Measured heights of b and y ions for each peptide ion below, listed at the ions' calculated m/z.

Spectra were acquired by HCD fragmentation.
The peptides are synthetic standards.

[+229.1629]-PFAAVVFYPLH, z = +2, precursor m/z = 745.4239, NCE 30
156.077;1.00 y_1
269.161;0.07 y_2
366.214;0.74 y_3
529.277;0.10 y_4
545.328;0.06 b_3
616.366;0.14 b_4
715.434;0.38 b_5
814.502;0.56 b_6
961.571;0.67 b_7
1124.634;0.57 b_8
1334.771;0.20 b_10

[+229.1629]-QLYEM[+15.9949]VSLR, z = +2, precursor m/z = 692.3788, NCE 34
175.119;1.00 y_1
288.203;0.12 y_2
358.229;1.00 b_1
375.235;0.13 y_3
471.313;0.51 b_2
474.303;0.13 y_4
621.339;0.06 y_5
634.376;0.35 b_3
750.381;0.04 y_6
763.419;0.48 b_4
910.454;0.11 b_5
913.445;0.05 y_7
1009.523;0.05 b_6
1026.529;0.06 y_8
1096.555;0.04 b_7
1209.639;0.02 b_8

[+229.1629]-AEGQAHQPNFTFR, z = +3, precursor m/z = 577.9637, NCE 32
175.119;0.08 y_1
301.207;0.02 b_1
322.187;0.03 y_2
391.203;0.04 y_6^2
412.217;0.36 b_6^2
423.235;0.04 y_3
430.250;0.04 b_2
476.246;0.34 b_7^2
487.271;0.04 b_3
523.762;0.03 y_8^2
524.772;0.01 b_8^2
570.303;0.04 y_4
581.794;0.01 b_9^2
615.330;0.29 b_4
684.346;0.06 y_5
686.367;0.61 b_5
779.386;0.01 b_12^2
781.399;1.00 y_6
823.426;0.14 b_6
909.458;0.17 y_7
951.485;0.03 b_7
1046.517;0.03 y_8

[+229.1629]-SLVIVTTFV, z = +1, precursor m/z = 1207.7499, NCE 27
265.155;0.01 y_2
317.202;0.04 b_1
430.286;0.14 b_2
529.355;0.53 b_3
642.439;0.78 b_4
741.507;1.00 b_5
842.555;0.57 b_6
943.603;0.37 b_7
1090.671;0.18 b_8

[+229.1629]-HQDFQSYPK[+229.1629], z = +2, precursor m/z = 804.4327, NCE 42
367.229;0.48 b_1
376.276;0.21 y_1
473.328;1.00 y_2
495.288;0.16 b_2
610.315;0.61 b_3
636.392;0.17 y_3
723.424;0.09 y_4
757.383;0.16 b_4
885.442;0.20 b_5
972.474;0.13 b_6
1135.537;0.08 b_7

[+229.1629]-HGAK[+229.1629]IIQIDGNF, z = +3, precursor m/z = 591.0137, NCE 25
166.086;0.29 y_1
280.129;0.15 y_2
337.151;0.06 y_3
367.229;0.06 b_1
424.251;0.01 b_2
426.776;0.10 b_4^2
452.178;0.06 y_4
483.318;0.28 b_5^2
495.288;0.01 b_3
539.860;0.76 b_6^2
565.262;0.06 y_5
603.890;1.00 b_7^2
660.432;0.54 b_8^2
693.320;0.05 y_6
717.945;0.46 b_9^2
746.456;0.47 b_10^2
803.477;0.61 b_11^2

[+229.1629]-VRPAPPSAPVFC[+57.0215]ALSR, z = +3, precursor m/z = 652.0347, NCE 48
175.119;0.99 y_1
243.174;0.33 b_2^2
262.151;0.22 y_2
291.700;0.15 b_3^2
327.218;0.38 b_4^2
329.239;0.46 b_1
375.235;0.17 y_3
375.745;1.00 b_5^2
424.271;0.46 b_6^2
446.272;0.28 y_4
467.787;0.58 b_7^2
485.340;0.20 b_2
503.306;0.65 b_8^2
551.832;0.27 b_9^2
582.393;0.07 b_3
601.366;0.21 b_10^2
606.303;0.27 y_5
653.430;0.15 b_4
674.901;0.02 b_11^2
750.482;0.02 b_5
753.371;0.42 y_6
852.440;0.20 y_7
934.567;0.10 b_7
949.492;0.26 y_8
1005.604;0.14 b_8
1020.530;0.05 y_9
1107.562;0.07 y_10
1201.725;0.02 b_10
1204.614;0.07 y_11
1301.667;0.04 y_12

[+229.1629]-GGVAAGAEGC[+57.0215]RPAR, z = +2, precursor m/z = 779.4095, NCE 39
175.119;0.52 y_1
246.156;0.03 y_2
287.192;0.34 b_1
343.209;0.96 y_3
344.213;0.62 b_2
443.282;1.00 b_3
487.235;0.03 y_9^2
499.310;0.12 y_4
514.319;0.94 b_4
522.754;0.06 y_10^2
558.272;0.08 y_11^2
585.356;0.56 b_5
607.807;0.07 y_12^2
608.309;0.73 b_11^2
636.317;0.06 y_13^2
642.377;0.40 b_6
656.835;0.08 b_12^2
659.341;0.05 y_5
692.354;0.40 b_13^2
713.414;0.54 b_7
716.362;0.58 y_6
842.457;0.86 b_8
845.405;0.05 y_7
899.478;0.19 b_9
973.463;0.12 y_9
1044.500;0.10 y_10
1059.509;0.16 b_10
1115.537;0.18 y_11
1214.606;0.03 y_12
1215.610;0.14 b_11
1271.627;0.05 y_13
1312.663;0.06 b_12

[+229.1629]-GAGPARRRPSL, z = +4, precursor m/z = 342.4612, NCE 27
132.102;0.05 y_1
287.192;0.92 b_1
299.186;0.03 b_7^3
316.187;0.07 y_3
318.198;0.10 y_8^3
337.205;0.33 y_9^3
351.219;0.29 b_8^3
358.229;1.00 b_2
370.224;0.05 b_6^2
383.570;0.04 b_9^3
412.581;0.22 b_10^3
415.250;0.97 b_3
428.267;0.09 y_7^2
448.275;0.06 b_7^2
476.794;0.15 y_8^2
505.304;0.10 y_9^2

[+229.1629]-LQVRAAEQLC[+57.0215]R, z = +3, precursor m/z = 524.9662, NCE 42
175.119;0.88 y_1
335.150;0.23 y_2
343.254;0.61 b_1
363.745;0.30 b_4^2
399.263;0.06 b_5^2
434.782;0.20 b_6^2
448.234;0.22 y_3
471.313;0.91 b_2
499.303;0.92 b_7^2
502.259;0.05 y_8^2
551.793;0.09 y_9^2
563.333;1.00 b_8^2
570.381;0.27 b_3
576.292;0.42 y_4
615.822;0.14 y_10^2
619.875;0.17 b_9^2
705.335;0.34 y_5
776.372;0.34 y_6
847.409;0.50 y_7
997.599;0.05 b_7
1125.658;0.05 b_8